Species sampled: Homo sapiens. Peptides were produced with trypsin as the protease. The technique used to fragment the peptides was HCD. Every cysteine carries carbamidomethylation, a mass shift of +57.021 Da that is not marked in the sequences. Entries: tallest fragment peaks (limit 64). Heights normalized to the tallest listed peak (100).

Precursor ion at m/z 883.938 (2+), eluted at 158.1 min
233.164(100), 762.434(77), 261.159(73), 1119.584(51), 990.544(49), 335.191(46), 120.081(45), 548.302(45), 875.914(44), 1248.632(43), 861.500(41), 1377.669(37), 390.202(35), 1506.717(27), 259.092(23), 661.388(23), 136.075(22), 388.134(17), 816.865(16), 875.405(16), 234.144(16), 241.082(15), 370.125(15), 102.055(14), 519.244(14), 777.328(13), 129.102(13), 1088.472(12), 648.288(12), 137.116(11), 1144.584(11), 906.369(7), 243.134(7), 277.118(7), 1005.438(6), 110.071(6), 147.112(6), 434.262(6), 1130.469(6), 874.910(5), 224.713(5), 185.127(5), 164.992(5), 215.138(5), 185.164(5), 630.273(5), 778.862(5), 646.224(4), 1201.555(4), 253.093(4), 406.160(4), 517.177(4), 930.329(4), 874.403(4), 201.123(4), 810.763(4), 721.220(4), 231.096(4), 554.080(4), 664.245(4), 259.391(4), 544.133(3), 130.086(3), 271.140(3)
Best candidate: FLEEEEEVTINVTSK (99%)
Modified residues: none
Chemical formula: C77H123N17O30
Cleavages seen: 13 of 14
Species: Homo sapiens
Neutral mass: 1765.861 Da
Labelled peaks: 102.055 = imm(E); 120.081 = imm(F); 129.102 = y1-H2O; 130.086 = y1-NH3; 147.112 = y1; 201.123 = internal VT; 215.138 = internal TI; 231.096 = internal EE-CO; 233.164 = a2; 234.144 = y2; 241.082 = internal EE-H2O; 243.134 = internal LE; 259.092 = internal EE; 261.159 = b2; 335.191 = y3; 370.125 = internal EEE-H2O; 388.134 = internal EEE; 390.202 = b3; 434.262 = y4; 517.177 = internal EEEE; 519.244 = b4; 548.302 = y5; 630.273 = b5-H2O; 648.288 = b5; 661.388 = y6; 762.434 = y7; 777.328 = b6; 861.500 = y8; 906.369 = b7; 990.544 = y9; 1005.438 = b8; 1088.472 = b9-H2O; 1119.584 = y10; 1201.555 = b10-H2O; 1248.632 = y11; 1377.669 = y12; 1506.717 = y13